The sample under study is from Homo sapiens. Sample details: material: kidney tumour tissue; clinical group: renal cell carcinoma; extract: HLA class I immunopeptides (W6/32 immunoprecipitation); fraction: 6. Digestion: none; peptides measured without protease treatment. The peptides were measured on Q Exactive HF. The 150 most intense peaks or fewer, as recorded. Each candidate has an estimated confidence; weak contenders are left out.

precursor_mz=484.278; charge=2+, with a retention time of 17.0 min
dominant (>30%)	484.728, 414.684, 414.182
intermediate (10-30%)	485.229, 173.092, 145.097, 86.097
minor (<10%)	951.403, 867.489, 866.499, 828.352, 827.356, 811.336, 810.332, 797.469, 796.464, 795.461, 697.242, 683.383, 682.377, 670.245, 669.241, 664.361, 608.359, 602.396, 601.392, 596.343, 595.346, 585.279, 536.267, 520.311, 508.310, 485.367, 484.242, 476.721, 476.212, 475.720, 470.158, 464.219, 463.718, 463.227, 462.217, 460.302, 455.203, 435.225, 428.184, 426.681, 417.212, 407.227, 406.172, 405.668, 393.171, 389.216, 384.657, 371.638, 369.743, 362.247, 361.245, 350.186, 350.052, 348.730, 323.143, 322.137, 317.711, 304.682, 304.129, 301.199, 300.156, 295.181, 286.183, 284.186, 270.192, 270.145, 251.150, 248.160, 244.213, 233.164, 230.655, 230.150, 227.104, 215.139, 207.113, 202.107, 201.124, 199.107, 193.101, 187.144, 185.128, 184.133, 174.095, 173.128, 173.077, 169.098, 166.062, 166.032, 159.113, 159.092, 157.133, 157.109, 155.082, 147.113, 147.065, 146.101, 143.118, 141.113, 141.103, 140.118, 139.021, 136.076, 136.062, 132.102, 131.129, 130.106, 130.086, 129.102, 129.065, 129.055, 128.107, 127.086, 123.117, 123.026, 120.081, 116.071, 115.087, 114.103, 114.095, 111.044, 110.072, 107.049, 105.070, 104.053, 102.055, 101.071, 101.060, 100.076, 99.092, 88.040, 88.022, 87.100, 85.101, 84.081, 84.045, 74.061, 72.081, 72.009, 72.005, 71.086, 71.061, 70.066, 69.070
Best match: TALSSFLTK
Confidence: near certain, 99%
Modifications: none; Theoretical neutral mass: 966.5386 Da; Backbone bonds with an ion: 8 of 8; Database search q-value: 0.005; Protein: Myb-binding protein 1A (MYBBP1A, Q9BQG0); Observed mass: 966.541 Da
Peaks accounted for: y1 +K = 147.113 | y2 +T = 248.160 | y3 +L = 361.245 | y4 +F = 508.310 | y5 +S = 595.346 | y6 +S = 682.377 | y7 +L = 795.461 | y8 +A = 866.499 | b2 +TA = 173.092 | y1-H2O = 129.102 | y1-NH3 = 130.086 | y2-H2O = 230.150 | y6-H2O = 664.361 | b2-H2O = 155.082 | a1 = 74.061 | a2 = 145.097 | internal SSF-H2O = 304.129 | internal SSF = 322.137 | internal LSSF = 435.225 | immonium K-NH3 = 84.081 | immonium L/I = 86.097 | immonium F = 120.081 | immonium L/I 13C = 87.100 | y1-H2O 13C = 130.106 | a2 13C = 146.101 | b2 13C = 174.095 | internal SSF 13C = 323.143 | y3 13C = 362.247 | y6 13C = 683.383 | y7 13C = 796.464 | y7 13C2 = 797.469